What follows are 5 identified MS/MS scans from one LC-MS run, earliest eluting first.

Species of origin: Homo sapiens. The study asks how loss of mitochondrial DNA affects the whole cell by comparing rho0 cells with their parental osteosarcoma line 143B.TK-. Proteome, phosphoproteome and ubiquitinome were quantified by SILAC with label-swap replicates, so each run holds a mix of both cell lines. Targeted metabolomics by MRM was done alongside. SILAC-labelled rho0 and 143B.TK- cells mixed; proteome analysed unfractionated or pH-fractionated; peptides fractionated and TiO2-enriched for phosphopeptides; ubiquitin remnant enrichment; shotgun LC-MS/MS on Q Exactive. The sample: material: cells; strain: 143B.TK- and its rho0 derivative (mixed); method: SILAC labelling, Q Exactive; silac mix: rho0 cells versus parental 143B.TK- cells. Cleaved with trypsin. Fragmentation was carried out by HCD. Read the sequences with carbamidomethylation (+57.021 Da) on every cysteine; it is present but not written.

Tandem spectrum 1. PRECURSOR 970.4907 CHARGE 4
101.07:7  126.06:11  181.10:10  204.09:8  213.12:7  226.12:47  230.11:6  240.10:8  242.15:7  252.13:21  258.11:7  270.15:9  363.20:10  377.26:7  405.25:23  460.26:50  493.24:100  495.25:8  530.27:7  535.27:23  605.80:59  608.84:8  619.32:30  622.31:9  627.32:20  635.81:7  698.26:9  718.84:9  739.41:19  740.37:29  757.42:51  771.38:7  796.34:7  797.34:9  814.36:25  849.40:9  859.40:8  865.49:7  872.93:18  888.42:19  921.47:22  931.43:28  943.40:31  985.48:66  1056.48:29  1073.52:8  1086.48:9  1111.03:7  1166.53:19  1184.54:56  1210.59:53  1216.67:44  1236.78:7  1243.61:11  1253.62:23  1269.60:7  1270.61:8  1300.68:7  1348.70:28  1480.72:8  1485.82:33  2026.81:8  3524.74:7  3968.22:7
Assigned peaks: {"y(5)": 619.32, "y(8) +PGD": 888.42, "y(9) +P": 985.48, "y(9)++": 493.24, "y(11) +PQ": 1210.59, "y(11)++": 605.80, "y(14)++ +PTA": 740.37, "y(17)++ +PPA": 872.93, "y(18)++ +P": 921.47, "b(7)": 814.36, "b(8) +E": 943.40, "b(9) +L": 1056.48, "b(10) +Q": 1184.54, "b(2)-NH3": 240.10, "b(6)-NH3": 698.26, "b(7)-H2O": 796.34, "b(7)-NH3": 797.34, "b(10)-H2O": 1166.53, "a(1)": 101.07, "QP internal": 226.12, "QE-CO internal": 230.11, "LQ internal": 242.15, "PPG internal": 252.13, "QE internal": 258.11, "APT internal": 270.15, "PPPA internal": 363.20, "PPPPA internal": 460.26, "PTAPQ internal": 495.25}
Rank 1: QQEEEAVELQPPPPAPLSPPPPAPTAPQPPGDPLM[+15.9949]SR
Estimated confidence: 90%
Precursor mass error: +3.6 ppm
Neutral mass: 3877.934 Da

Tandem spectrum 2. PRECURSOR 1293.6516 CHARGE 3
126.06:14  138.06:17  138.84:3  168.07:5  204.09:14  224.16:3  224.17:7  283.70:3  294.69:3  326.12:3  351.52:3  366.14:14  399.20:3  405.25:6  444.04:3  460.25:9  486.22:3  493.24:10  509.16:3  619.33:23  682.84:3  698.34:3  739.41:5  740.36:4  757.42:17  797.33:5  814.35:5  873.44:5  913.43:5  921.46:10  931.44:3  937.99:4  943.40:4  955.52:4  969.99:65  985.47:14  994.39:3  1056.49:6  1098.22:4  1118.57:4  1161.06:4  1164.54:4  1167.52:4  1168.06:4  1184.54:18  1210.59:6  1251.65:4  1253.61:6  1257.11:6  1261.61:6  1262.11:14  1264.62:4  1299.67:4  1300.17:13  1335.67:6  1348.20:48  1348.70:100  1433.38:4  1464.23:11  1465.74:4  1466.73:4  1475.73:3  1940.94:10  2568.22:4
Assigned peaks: {"y(5)": 619.33, "y(9)": 985.47, "y(9)++": 493.24, "y(11) +PQ": 1210.59, "y(14)++ +PTA": 740.36, "y(18)++": 921.46, "y(19)++ +P": 969.99, "y(22)++ +PLS": 1118.57, "y(26)++": 1299.67, "y(27)++ +P": 1348.20, "b(7)": 814.35, "b(8) +E": 943.40, "b(9) +L": 1056.49, "b(10) +Q": 1184.54, "b(18)": 1940.94, "y(13)-H2O++": 682.84, "y(19)-CH4SO++": 937.99, "b(7)-NH3": 797.33, "b(10)-NH3": 1167.52, "PPPPA internal": 460.25, "y(26)++ isotope": 1300.17, "y(27)++ isotope": 1348.70}
Rank 1: QQEEEAVELQPPPPAPLSPPPPAPTAPQPPGDPLM[+15.9949]SR
Estimated confidence: 90%
Precursor mass error: +3.4 ppm
Neutral mass: 3877.933 Da

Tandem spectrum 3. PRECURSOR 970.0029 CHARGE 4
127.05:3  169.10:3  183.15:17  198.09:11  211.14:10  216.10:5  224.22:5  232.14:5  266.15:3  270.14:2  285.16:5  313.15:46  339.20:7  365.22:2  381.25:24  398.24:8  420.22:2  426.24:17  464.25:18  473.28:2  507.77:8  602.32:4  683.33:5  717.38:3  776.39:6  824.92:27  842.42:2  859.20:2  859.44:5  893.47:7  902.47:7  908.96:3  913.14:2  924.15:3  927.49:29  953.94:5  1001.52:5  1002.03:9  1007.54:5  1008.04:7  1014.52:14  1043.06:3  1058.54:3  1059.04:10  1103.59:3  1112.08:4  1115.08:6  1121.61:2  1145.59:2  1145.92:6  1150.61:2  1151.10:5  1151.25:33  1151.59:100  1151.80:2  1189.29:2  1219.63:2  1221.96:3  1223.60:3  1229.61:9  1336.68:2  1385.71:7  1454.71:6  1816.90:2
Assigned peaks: {"y(2) +GR": 232.14, "y(4) +QL": 473.28, "y(5) +E": 602.32, "y(8) +PEV": 927.49, "y(8)++": 464.25, "y(9) +S": 1014.52, "y(9)++": 507.77, "y(11) +SQ": 1229.61, "y(13) +PQ": 1454.71, "y(14)++ +P": 776.39, "y(15)++ +P": 824.92, "y(17) +PA": 1816.90, "y(17)++": 908.96, "y(19)++ +GK": 1001.52, "y(20)++ +N": 1058.54, "y(22)++ +AL": 1150.61, "y(25)++ +LQM": 1336.68, "y(33)+++": 1151.25, "b(2) +[+43.0058]-TA": 216.10, "b(3) +P": 313.15, "b(4) +L": 426.24, "b(22)++": 1115.08, "b(2)-H2O": 198.09, "a(3)": 285.16, "a(4)": 398.24, "AP internal": 169.10, "PL-CO internal": 183.15, "PL internal": 211.14, "PPA internal": 266.15, "PLQ internal": 339.20, "PPPQ internal": 420.22, "y(19)++ isotope": 1002.03, "y(22)++ isotope": 1151.10, "y(33)+++ isotope": 1151.59}
Rank 1: [+43.0058]-TAPLPPASQTTPLQMALNGKPAPPPQSQSPEVEQLGR
Estimated confidence: 90%
Precursor mass error: -0.4 ppm
Neutral mass: 3875.982 Da

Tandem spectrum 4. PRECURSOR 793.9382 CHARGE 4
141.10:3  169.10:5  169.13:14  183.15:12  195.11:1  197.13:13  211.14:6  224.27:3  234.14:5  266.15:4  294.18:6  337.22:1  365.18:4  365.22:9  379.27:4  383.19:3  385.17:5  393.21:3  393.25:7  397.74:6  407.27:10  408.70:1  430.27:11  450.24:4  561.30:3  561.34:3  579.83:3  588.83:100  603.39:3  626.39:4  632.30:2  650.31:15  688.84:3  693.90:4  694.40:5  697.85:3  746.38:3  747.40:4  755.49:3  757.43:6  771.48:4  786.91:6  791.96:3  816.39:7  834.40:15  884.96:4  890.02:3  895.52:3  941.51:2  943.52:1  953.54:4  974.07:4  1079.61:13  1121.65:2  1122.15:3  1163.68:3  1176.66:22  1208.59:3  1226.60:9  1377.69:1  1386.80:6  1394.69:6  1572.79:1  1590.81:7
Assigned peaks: {"y(2) +SK": 234.14, "y(4) +PV": 430.27, "y(6) +PV": 626.39, "y(8)++ +PA": 397.74, "y(9) +T": 895.52, "y(11) +PS": 1079.61, "y(12) +P": 1176.66, "y(12)++": 588.83, "y(14) +PL": 1386.80, "y(14)++": 693.90, "y(16)++ +PV": 791.96, "y(18)++ +PV": 890.02, "y(20)++ +PA": 974.07, "y(23)++ +PPT": 1121.65, "b(2) +PA": 169.10, "b(4) +DT": 385.17, "b(7) +PPA": 650.31, "b(9) +PS": 834.40, "b(13)": 1226.60, "b(15) +PA": 1394.69, "b(17) +PV": 1590.81, "y(12)-H2O++": 579.83, "b(7)-H2O": 632.30, "b(9)-H2O": 816.39, "b(13)-H2O": 1208.59, "a(2)": 141.10, "PV-CO internal": 169.13, "PL-CO internal": 183.15, "PP internal": 195.11, "PV internal": 197.13, "PL internal": 211.14, "PPA internal": 266.15, "PVP internal": 294.18, "PAPV internal": 365.22, "PPST internal": 383.19, "PPPT internal": 393.21, "PVPV internal": 393.25, "PVPL internal": 407.27, "PPAPS internal": 450.24, "PPPTPA internal": 561.30, "PAPVPV internal": 561.34, "PVPVPL internal": 603.39, "y(14)++ isotope": 694.40, "y(23)++ isotope": 1122.15}
Rank 1: PADTPPAPSPPPTPAPVPVPLPPSTPAPVPVSK
Estimated confidence: 99%
Precursor mass error: +0.5 ppm
Neutral mass: 3171.724 Da

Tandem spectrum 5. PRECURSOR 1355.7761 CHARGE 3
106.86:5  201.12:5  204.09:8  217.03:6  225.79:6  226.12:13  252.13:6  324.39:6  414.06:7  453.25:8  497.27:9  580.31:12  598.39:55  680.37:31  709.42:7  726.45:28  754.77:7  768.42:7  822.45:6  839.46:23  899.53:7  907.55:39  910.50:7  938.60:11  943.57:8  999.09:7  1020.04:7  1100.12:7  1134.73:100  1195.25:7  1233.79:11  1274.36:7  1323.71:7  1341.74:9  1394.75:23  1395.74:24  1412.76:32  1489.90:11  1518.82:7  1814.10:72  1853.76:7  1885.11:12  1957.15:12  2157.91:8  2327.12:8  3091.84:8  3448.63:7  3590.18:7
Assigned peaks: {"y(5)": 598.39, "y(6) +Q": 726.45, "y(8) +LV": 938.60, "y(10) +PV": 1134.73, "y(11) +V": 1233.79, "y(13) +QQ": 1489.90, "y(16) +PQV": 1814.10, "y(16)++": 907.55, "y(17) +A": 1885.11, "b(13)": 1341.74, "b(14) +A": 1412.76, "y(6)-NH3": 709.42, "b(14)-H2O": 1394.75, "b(14)-NH3": 1395.74, "TV internal": 201.12, "PQ internal": 226.12, "PQVQ internal": 453.25, "PATVQ internal": 497.27, "PQVQQV internal": 680.37}
Rank 1: VLTQTANGTLQTLAPATVQTVAAPQVQQVPVLVQPQIIK isolated at M+1
Estimated confidence: 90%
Neutral mass: 4064.306 Da (M+1 peak)